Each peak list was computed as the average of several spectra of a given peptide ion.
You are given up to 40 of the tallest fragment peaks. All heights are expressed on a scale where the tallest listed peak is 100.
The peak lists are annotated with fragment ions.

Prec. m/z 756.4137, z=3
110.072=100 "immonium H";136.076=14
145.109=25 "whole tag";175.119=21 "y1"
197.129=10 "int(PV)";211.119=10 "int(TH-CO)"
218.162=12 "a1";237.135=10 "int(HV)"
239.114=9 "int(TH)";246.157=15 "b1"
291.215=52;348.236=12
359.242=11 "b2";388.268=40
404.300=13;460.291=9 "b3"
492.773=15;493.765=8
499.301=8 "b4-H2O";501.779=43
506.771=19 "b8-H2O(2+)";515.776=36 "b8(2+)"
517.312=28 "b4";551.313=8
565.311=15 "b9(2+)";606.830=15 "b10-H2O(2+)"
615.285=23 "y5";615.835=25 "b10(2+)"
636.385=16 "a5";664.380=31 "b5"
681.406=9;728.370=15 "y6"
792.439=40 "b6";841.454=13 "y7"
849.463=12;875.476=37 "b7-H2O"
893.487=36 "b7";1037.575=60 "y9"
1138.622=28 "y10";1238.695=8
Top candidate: (itraq4)-TITGFQTHVTPVLLSHTDR
Probability correct: 99%
Order taken from the database: P11-V12, S15-D18

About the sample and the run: The sample analysed here came from Plasmodium falciparum. Note that fragmentation was by HCD.